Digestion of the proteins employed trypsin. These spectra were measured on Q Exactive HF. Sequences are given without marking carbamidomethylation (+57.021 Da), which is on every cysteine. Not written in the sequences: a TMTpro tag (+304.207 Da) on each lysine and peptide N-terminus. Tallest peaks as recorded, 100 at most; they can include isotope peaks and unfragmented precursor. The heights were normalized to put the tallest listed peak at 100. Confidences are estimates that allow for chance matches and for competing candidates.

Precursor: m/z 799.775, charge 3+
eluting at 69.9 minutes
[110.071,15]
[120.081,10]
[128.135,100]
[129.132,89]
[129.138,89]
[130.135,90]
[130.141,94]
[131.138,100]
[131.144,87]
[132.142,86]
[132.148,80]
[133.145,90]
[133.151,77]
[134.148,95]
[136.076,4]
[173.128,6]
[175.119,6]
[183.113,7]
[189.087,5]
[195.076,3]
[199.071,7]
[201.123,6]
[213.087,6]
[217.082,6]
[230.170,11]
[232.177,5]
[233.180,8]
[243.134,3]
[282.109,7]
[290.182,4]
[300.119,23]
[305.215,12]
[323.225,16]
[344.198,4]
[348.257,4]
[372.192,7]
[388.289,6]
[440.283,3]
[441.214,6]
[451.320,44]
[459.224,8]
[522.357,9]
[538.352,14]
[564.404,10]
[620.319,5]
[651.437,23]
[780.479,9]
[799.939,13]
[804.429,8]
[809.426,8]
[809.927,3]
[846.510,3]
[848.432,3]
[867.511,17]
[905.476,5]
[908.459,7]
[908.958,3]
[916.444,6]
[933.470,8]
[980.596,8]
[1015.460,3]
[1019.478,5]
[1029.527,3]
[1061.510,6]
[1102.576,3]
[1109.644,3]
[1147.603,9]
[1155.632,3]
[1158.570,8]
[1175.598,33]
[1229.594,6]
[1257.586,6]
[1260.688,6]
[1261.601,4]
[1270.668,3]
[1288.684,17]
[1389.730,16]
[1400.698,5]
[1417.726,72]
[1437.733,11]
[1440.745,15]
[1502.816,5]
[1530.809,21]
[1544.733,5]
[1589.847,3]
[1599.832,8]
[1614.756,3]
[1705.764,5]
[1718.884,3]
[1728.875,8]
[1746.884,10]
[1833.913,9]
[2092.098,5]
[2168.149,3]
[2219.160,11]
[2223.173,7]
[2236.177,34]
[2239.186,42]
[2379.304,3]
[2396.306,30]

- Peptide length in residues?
  Residue count: 15.

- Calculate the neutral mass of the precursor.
  Take the m/z, subtract 1.00728, multiply what remains by 3, and you get 2396.303 Da.

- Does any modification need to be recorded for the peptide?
  None to report.

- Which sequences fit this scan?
  NNRDELELELSESLK (0.99)

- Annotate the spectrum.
  451.320 y1, 564.404 y2, 651.437 y3, 780.479 y4, 867.511 y5, 980.596 y6, 1109.644 y7, 804.429 b4, 933.470 b5, 1175.598 b7, 1288.684 b8, 1417.726 b9, 1530.809 b10, 809.426 b11++, 1746.884 b12, 1833.913 b13, 916.444 b5-NH3, 1029.527 b6-NH3, 1158.570 b7-NH3, 1270.668 b8-H2O, 1400.698 b9-NH3, 1599.832 b11-H2O, 1728.875 b12-H2O, 908.459 b13-H2O++, 905.476 a5, 1147.603 a7, 1260.688 a8, 1389.730 a9, 1502.816 a10, 1718.884 a12, 173.128 internal-LS-CO, 183.113 internal-LS-H2O, 189.087 internal-SE-CO, 199.071 internal-SE-H2O, 201.123 internal-LS, 217.082 internal-SE, 243.134 internal-EL, 305.215 cleaved tag, 128.135 tag reporter, 129.132 tag reporter, 129.138 tag reporter, 130.135 tag reporter, 130.141 tag reporter, 131.138 tag reporter, 131.144 tag reporter, 132.142 tag reporter, 132.148 tag reporter, 133.145 tag reporter, 133.151 tag reporter, 134.148 tag reporter, 809.927 b11++ isotope, 908.958 b13-H2O++ isotope

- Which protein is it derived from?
  Nuclear mitotic apparatus protein 1 (Numa1, F1LW91), residues 226 to 240.

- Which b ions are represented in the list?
  b4, b5, b7, b8, b9, b10, b11, b12 and b13.